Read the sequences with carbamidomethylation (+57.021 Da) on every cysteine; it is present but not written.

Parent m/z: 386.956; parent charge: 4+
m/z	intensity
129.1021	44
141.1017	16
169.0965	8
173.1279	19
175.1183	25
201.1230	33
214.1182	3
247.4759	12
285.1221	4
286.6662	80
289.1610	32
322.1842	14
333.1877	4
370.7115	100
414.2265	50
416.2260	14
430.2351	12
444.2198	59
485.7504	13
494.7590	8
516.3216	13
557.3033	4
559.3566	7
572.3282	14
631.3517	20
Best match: ARSEIEDIDKVGGR
Chance of being right: 99%
PTMs: none | Theoretical neutral mass: 1543.7954 Da | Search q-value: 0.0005 | Source protein: DNA gyrase subunit A (gyrA, Q88M08) | Organism: Pseudomonas putida | Neutral mass: 1543.795 Da
Identified fragments: {"y1": 175.1183, "internal VGG": 214.1182, "y3": 289.1610, "a4": 416.2260, "y8^2+": 430.2351, "b4": 444.2198, "y9-18^2+": 485.7504, "y9^2+": 494.7590, "y5": 516.3216, "b5": 557.3033, "y6": 631.3517}

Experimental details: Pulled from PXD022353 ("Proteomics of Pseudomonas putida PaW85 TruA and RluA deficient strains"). Organism(s): Pseudomonas putida KT2440. Recorded for this sample: strain: PaW85 (KT2440 isogenic); material: whole cells; genotype: rluA deletion; medium: M9 glucose + casamino acids; time: mid-log phase. Digested with trypsin. Instrument of acquisition: LTQ Orbitrap XL.